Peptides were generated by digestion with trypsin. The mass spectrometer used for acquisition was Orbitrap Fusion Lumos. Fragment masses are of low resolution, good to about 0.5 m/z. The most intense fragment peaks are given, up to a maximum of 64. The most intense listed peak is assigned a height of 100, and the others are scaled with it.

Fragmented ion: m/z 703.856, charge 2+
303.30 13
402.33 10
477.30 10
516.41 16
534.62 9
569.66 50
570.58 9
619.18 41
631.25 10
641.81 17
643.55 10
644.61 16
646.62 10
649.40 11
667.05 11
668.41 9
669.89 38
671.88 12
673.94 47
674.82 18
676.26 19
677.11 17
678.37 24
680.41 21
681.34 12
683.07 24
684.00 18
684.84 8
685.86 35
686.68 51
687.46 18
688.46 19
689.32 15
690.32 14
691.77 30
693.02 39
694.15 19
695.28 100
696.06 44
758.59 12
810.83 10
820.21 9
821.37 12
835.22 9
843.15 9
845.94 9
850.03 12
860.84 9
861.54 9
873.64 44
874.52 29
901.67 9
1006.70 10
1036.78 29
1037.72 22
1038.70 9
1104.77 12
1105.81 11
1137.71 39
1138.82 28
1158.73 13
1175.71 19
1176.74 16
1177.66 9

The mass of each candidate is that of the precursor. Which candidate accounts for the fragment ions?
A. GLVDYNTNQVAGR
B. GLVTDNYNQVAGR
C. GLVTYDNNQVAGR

It's C: GLVTYDNNQVAGR. Number of matched b and y ions: 8 for A, 9 for B and 13 for C.

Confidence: 0.99
Annotation:
| m/z | ion |
|---|---|
| 303.30 | y3 |
| 402.33 | y4 |
| 516.41 | b5-H2O |
| 534.62 | b5 |
| 569.66 | y10++ |
| 619.18 | y11++ |
| 644.61 | y6 |
| 649.40 | b6 |
| 695.28 | precursor-H2O++ |
| 758.59 | y7 |
| 873.64 | y8 |
| 874.52 | y8 iso1 |
| 1036.78 | y9 |
| 1037.72 | y9 iso1 |
| 1104.77 | b10 |
| 1105.81 | b10 iso1 |
| 1137.71 | y10 |
| 1138.82 | y10 iso1 |
| 1158.73 | b11-NH3 |
| 1175.71 | b11 |
| 1176.74 | b11 iso1 |